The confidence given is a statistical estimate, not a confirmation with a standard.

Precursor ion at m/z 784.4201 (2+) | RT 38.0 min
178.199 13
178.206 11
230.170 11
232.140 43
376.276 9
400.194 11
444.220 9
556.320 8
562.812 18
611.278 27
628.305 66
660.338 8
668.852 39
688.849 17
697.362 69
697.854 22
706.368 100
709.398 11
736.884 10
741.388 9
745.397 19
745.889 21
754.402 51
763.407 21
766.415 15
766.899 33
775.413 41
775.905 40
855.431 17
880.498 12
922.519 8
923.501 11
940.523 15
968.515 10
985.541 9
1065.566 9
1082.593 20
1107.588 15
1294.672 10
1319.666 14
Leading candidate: RGGELDINLRPDGR 99%
Modified residues: none
Formula: C64H110N24O22
Calculated monoisotopic mass: 1566.8227 Da
Error: +1.9 ppm
Backbone bonds with an ion: 9 of 13
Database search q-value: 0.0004
Species: Mus musculus
Observed mass: 1566.826 Da
Order not fixed by the main ion series: G2-E4, L5-D6, P11-D12
Explained peaks: y2 at 232.140 | b4 at 400.194 | y4 at 444.220 | b10++ at 562.812 | b6-NH3 at 611.278 | b6 at 628.305 | b12-NH3++ at 660.338 | b12++ at 668.852 | b13-NH3++ at 688.849 | b13++ at 697.362 | y13-NH3++ at 697.854 | y13++ at 706.368 | b7 at 741.388 | prec-H2O++ at 775.413 | prec-NH3++ at 775.905 | b8 at 855.431 | y8-H2O at 922.519 | y8-NH3 at 923.501 | a9 at 940.523 | b9 at 968.515 | b10-NH3 at 1107.588 | b12-NH3 at 1319.666

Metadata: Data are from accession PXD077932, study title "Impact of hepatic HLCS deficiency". Taxonomy: Mus musculus. Sample details: run type: fraction series; material: liver; genotype: Hlcs floxed; time: 24 h fasted; tmt mix: eGFP-injected control and iCre-injected Hlcs liver knockout; fraction: 13. Digestion protease: trypsin. Acquired on Orbitrap Fusion Lumos with HCD.